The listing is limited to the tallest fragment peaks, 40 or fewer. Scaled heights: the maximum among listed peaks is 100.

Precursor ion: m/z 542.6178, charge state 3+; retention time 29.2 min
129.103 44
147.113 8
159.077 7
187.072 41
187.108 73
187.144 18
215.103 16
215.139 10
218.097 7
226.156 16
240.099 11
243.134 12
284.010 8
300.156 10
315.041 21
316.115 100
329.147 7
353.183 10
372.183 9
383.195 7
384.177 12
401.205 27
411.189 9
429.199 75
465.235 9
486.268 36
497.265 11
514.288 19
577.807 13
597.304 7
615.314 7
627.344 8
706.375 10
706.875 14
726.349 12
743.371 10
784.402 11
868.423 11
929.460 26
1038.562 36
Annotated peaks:
mz,ion
147.113,y(1)
486.268,y(4)
615.314,y(5)
743.371,y(6)
1038.562,y(9)
706.375,y(12)^2
215.103,b(2)
329.147,b(3)
784.402,b(7)
129.103,y(1)-H2O
597.304,y(5)-H2O
726.349,y(6)-NH3
497.265,b(9)-H2O^2
187.108,a(2)
706.875,y(12)^2+i
Plausible peptides: {"DVNMKPVVQEPNQK": "99%"}
PTMs: none
Precursor mass error: +4.5 ppm
Intensity explained: 38%
Bonds covered: 8 of 13
Source protein: Large ribosomal subunit protein bL19m (MRPL19, P49406)
Position in protein: 201-214
Protein's organism: Homo sapiens
Neutral mass: 1624.832 Da

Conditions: Species sampled: Homo sapiens. Precursor fragmentation: HCD.